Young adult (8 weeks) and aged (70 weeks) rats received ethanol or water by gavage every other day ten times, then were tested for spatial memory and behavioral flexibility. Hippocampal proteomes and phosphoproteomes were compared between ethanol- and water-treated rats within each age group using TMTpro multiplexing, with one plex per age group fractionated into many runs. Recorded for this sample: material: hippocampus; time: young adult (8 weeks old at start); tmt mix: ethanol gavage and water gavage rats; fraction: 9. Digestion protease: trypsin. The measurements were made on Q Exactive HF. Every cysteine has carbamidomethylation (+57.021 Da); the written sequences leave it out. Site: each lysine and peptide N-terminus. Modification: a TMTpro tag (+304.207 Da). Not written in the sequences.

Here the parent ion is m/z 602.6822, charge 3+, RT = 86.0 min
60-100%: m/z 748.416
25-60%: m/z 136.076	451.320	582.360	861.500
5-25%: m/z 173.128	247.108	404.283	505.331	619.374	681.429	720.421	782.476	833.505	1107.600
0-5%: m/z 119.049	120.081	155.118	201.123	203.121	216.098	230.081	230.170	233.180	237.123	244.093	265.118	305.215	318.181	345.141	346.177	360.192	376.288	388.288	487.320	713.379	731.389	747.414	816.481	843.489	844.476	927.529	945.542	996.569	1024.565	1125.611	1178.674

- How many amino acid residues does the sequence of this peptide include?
  It has 10 residues.

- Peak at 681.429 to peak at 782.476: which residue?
  The separation is 101.047, consistent with threonine (T) at residue mass 101.048.

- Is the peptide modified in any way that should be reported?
  No, none to report.

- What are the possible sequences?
  VTNELYTVMK
Conf.: 99%

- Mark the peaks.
  immonium Y = 136.076; int. TV-28 = 173.128; int. TV = 201.123; int. TN = 216.098; int. YT-28 = 237.123; int. NE = 244.093; int. YT-18 = 247.108; int. YT = 265.118; cleaved tag = 305.215; int. TNE = 345.141; a1 = 376.288; b1 = 404.283; y1 = 451.320; b2-18 = 487.320; b2 = 505.331; y2 = 582.360; b3 = 619.374; y3 = 681.429; a4 = 720.421; b4-17 = 731.389; b4 = 748.416; y4 = 782.476; a5 = 833.505; b5-18 = 843.489; b5-17 = 844.476; b5 = 861.500; y5-18 = 927.529; y5 = 945.542; a6 = 996.569; b6 = 1024.565; b7-18 = 1107.600; b7 = 1125.611

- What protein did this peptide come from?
  SLIT-ROBO Rho GTPase activating protein 3 (Srgap3, A0A8I6GHT9), residues 156 to 165.